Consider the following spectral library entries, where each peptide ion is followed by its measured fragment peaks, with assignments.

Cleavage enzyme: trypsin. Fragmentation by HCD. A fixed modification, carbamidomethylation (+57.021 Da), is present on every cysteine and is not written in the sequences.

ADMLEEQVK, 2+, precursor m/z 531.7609
(74.061) 0.056; (84.045) 0.113 [Imm-E-H2O]; (84.081) 0.213 [Imm-K-NH3]; (86.097) 0.992 [Imm-L/I]; (87.056) 0.064; (101.072) 0.157 [Imm-Q]; (102.055) 0.082 [Imm-E]; (104.053) 1.000 [Imm-M]; (110.072) 0.369; (115.050) 0.047
(115.087) 0.067; (120.081) 0.109; (129.103) 0.193 [y1-H2O]; (130.087) 0.149 [y1-NH3]; (133.043) 0.050; (136.076) 0.294; (141.066) 0.201; (143.118) 0.054; (147.113) 0.252 [y1]; (157.134) 0.106
(158.092) 0.044; (159.077) 0.174 [a2]; (171.076) 0.044; (173.129) 0.115; (175.119) 0.175; (183.113) 0.072; (185.092) 0.053; (187.072) 0.234 [b2]; (187.144) 0.060; (192.076) 0.043
(199.180) 0.066; (200.139) 0.075; (201.124) 0.108; (209.104) 0.051; (213.087) 0.243; (215.139) 0.083 [int(LE-CO)]; (217.137) 0.164 [int(ML-CO)]; (219.080) 0.078; (224.103) 0.066; (233.095) 0.057
(243.133) 0.066 [int(LE)]; (245.132) 0.049 [int(ML)]; (246.181) 0.085 [y2]; (249.160) 0.253; (258.109) 0.057 [int(EQ)]; (300.102) 0.059 [b3-H2O]; (318.113) 0.122 [b3]; (357.214) 0.061 [y3-NH3]; (369.140) 0.089 [int(EEQ-H2O)]; (373.209) 0.043 [y6^2+]
(374.240) 0.079 [y3]; (387.151) 0.086 [int(EEQ)]; (399.236) 0.044; (503.282) 0.125 [y4]; (600.337) 0.093; (614.312) 0.066 [y5-H2O]; (632.325) 0.412 [y5]; (649.331) 0.048; (745.408) 0.331 [y6]; (751.419) 0.147
(788.415) 0.123; (833.448) 0.043; (834.441) 0.056; (876.450) 0.110 [y7]
Assignment confidence: very high

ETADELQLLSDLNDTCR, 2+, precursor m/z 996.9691
(138.055) 0.121; (141.102) 0.063; (144.066) 0.067; (162.338) 0.071; (168.066) 0.087; (172.247) 0.067; (175.119) 0.188 [y1]; (184.073) 0.126; (185.091) 0.097; (185.165) 0.101
(187.072) 0.113 [int(AD)]; (196.762) 0.073; (201.124) 0.174 [int(LS)]; (204.088) 0.182; (204.458) 0.078; (205.706) 0.067; (213.087) 0.147 [b2-H2O]; (216.098) 0.074; (225.881) 0.076; (229.117) 0.099 [int(DL)]
(233.166) 0.096; (238.119) 0.109; (242.150) 0.184 [int(LQ)]; (245.078) 0.223 [int(DE)]; (266.115) 0.082; (273.119) 0.085; (283.140) 0.091; (288.119) 0.093 [int(TAD)]; (316.116) 0.148 [int(ADE)]; (358.159) 0.127 [int(DEL)]
(399.152) 0.271 [b4-H2O]; (400.228) 0.109; (417.162) 0.146 [b4]; (436.198) 0.358 [y3]; (441.269) 0.181; (459.259) 0.109; (516.839) 0.105; (528.195) 0.194 [b5-H2O]; (546.200) 0.113 [b5]; (558.546) 0.103
(598.279) 0.433; (628.341) 0.152; (633.819) 0.132; (659.291) 0.119 [b6]; (665.268) 0.249 [y5]; (671.846) 0.146; (679.311) 0.125; (778.353) 0.345 [y6]; (793.390) 0.211; (882.412) 0.166
(893.384) 0.302 [y7]; (894.372) 0.136; (903.362) 0.133; (952.454) 0.201; (980.406) 0.849 [y8]; (1093.498) 1.000 [y9]; (1206.575) 0.670 [y10]; (1334.640) 0.324 [y11]; (1335.637) 0.420 [y11 isotope]; (1342.685) 0.695
(1439.698) 0.149; (1441.753) 0.174; (1447.720) 0.147 [y12]; (1448.715) 0.173 [y12 isotope]
Assignment confidence: very high

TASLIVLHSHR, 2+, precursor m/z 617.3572
(86.097) 0.402 [Imm-L/I]; (87.056) 0.050; (101.071) 0.120; (110.072) 0.116 [Imm-H]; (120.081) 0.121; (129.102) 0.129; (130.087) 0.073; (133.043) 0.061; (136.076) 0.102; (145.097) 0.476 [a2]
(147.113) 0.134; (158.093) 0.051 [y1-NH3]; (159.077) 0.139 [int(AS)]; (173.092) 0.576 [b2]; (173.128) 0.232 [int(SL-CO)]; (175.119) 0.368 [y1]; (185.165) 0.066 [int(IV-CO)]; (187.071) 0.083; (199.180) 0.054; (201.123) 0.195 [int(SL)]
(213.160) 0.068 [int(IV)]; (215.139) 0.088; (242.113) 0.498 [b3-H2O]; (243.135) 0.056; (244.165) 0.090; (251.103) 0.065; (260.124) 0.467 [b3]; (262.140) 0.084; (268.638) 0.047; (272.161) 0.059 [int(ASL)]
(312.178) 0.075 [y2]; (314.207) 0.095 [int(SLI)]; (325.181) 0.064 [y5^2+]; (327.202) 0.134; (345.214) 0.107 [a4]; (355.198) 0.365 [b4-H2O]; (357.249) 0.047; (373.211) 0.227 [b4]; (374.714) 0.094 [y6^2+]; (375.222) 0.079
(399.210) 0.274 [y3]; (413.275) 0.053 [int(SLIV)]; (431.255) 0.168 [y7^2+]; (458.298) 0.064 [a5]; (468.283) 0.064 [b5-H2O]; (486.294) 0.108 [b5]; (487.798) 0.058 [y8^2+]; (522.307) 0.048 [y9-H2O^2+]; (531.314) 0.127 [y9^2+]; (536.269) 0.482 [y4]
(567.340) 0.080; (585.361) 0.048 [b6]; (599.337) 0.068; (632.324) 0.048 [y5-NH3]; (649.353) 0.628 [y5]; (728.313) 0.075; (731.400) 0.067 [y6-NH3]; (748.421) 1.000 [y6]; (833.380) 0.046; (861.505) 0.604 [y7]
(974.594) 0.102 [y8]; (975.581) 0.073; (1049.472) 0.049; (1061.622) 0.291 [y9]
Assignment confidence: very high

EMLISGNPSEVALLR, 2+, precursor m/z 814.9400
(120.081) 0.126; (136.076) 0.282; (147.113) 0.071; (167.082) 0.062 [int(PS-H2O)]; (175.119) 0.164 [y1]; (183.114) 0.038 [int(IS-H2O)]; (185.093) 0.131 [int(PS)]; (185.165) 0.042; (197.129) 0.049; (199.181) 0.112 [int(LI-CO)]
(201.123) 0.097 [int(IS)]; (214.155) 0.044; (215.139) 0.038; (216.098) 0.091; (217.082) 0.039 [int(SE)]; (227.176) 0.051 [int(LI)]; (233.095) 0.364 [a2]; (243.080) 0.065 [b2-H2O]; (245.077) 0.066; (251.103) 0.079
(251.150) 0.061; (258.147) 0.044 [int(ISG)]; (261.091) 0.717 [b2]; (270.145) 0.046; (279.097) 0.146; (286.140) 0.036; (288.203) 0.050 [y2]; (327.167) 0.041; (328.169) 0.086; (345.178) 0.074
(356.165) 0.137 [b3-H2O]; (374.174) 0.286 [b3]; (376.116) 0.043; (401.289) 0.043 [y3]; (408.141) 0.141; (441.255) 0.052; (466.240) 0.054; (469.249) 0.043 [b4-H2O]; (472.321) 0.092 [y4]; (571.394) 0.099 [y5]
(665.292) 0.034; (666.300) 0.036; (700.441) 0.035 [y6]; (707.317) 0.052; (734.377) 0.044; (787.461) 0.056 [y7]; (839.439) 0.187; (873.471) 0.050; (883.406) 0.041; (884.526) 0.589 [y8]
(893.387) 0.039; (926.474) 0.195; (950.426) 0.059; (964.459) 0.044; (998.558) 0.091 [y9]; (1055.587) 0.344 [y10]; (1089.541) 0.114; (1125.599) 0.051 [y11-NH3]; (1142.618) 1.000 [y11]; (1169.540) 0.072
(1204.623) 0.035; (1220.576) 0.052; (1255.700) 0.282 [y12]; (1368.783) 0.068 [y13]
Assignment confidence: very high

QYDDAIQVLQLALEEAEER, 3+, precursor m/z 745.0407
(165.102) 0.112; (169.134) 0.092; (175.119) 0.202 [y1]; (185.093) 0.097; (185.129) 0.132 [int(AI)]; (197.129) 0.218; (199.181) 0.122; (215.139) 0.139 [int(LE-CO)]; (242.151) 0.378 [int(IQ)]; (243.134) 0.136 [int(LE)]
(244.166) 0.678; (247.108) 0.130; (300.156) 0.112 [int(DAI)]; (302.097) 0.106 [int(DDA)]; (304.162) 0.292 [y2]; (310.213) 0.135; (313.190) 0.102 [int(AIQ)]; (341.216) 0.103 [int(IQV)]; (417.688) 0.198; (429.210) 0.092 [y7-H2O^2+]
(467.221) 0.141; (471.292) 0.116; (500.248) 0.344; (504.243) 0.308 [y4]; (505.157) 0.097 [b4-NH3]; (542.327) 0.113; (576.193) 0.155 [b5-NH3]; (593.221) 0.329 [b5]; (633.284) 0.391 [y5]; (643.376) 0.200
(688.288) 0.116 [b6-H2O]; (689.275) 0.112 [b6-NH3]; (706.302) 0.263 [b6]; (737.363) 0.107; (738.353) 0.101; (755.375) 0.273; (756.467) 0.199; (762.325) 0.591 [y6]; (816.354) 0.200 [b7-H2O]; (834.363) 0.337 [b7]
(835.382) 0.135; (843.476) 0.124; (857.415) 0.101; (864.482) 0.133; (875.413) 0.919 [y7]; (877.400) 0.120; (906.971) 0.094; (915.415) 0.184 [b8-H2O]; (916.418) 0.227; (933.431) 0.266 [b8]
(946.451) 1.000 [y8]; (951.498) 0.323; (1047.542) 0.111; (1055.611) 0.318; (1059.535) 0.372 [y9]; (1064.575) 0.281; (1168.701) 0.122; (1170.563) 0.124 [y10-NH3]; (1187.598) 0.407 [y10]; (1300.684) 0.190 [y11]
(1363.721) 0.195; (1567.852) 0.104; (2108.569) 0.111; (2282.658) 0.101
Assignment confidence: very high